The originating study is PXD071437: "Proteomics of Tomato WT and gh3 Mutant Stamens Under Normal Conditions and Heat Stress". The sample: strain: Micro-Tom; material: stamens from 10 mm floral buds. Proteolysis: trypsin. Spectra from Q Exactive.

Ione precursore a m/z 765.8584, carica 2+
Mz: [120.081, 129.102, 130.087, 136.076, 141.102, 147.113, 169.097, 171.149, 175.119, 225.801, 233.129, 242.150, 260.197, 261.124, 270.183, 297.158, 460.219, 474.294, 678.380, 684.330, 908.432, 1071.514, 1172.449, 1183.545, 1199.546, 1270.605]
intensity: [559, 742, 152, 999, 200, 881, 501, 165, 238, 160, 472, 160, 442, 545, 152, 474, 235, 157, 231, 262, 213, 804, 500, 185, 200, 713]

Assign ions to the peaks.
147.113: y1 | 260.197: y2 | 474.294: y4 | 678.380: y6 | 908.432: y8 | 1071.514: y9 | 1199.546: y10 | 1270.605: y11 | 684.330: y12²⁺ | 261.124: b2 | 460.219: b4 | 1172.449: b10 | 129.102: y1-H2O | 130.087: y1-NH3 | 233.129: a2 | 141.102: int(PA-CO) | 169.097: int(PA) | 297.158: int(PAQ) | 120.081: immonium F | 136.076: immonium Y

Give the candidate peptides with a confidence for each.
YPAQYDDGFDVLK [99%]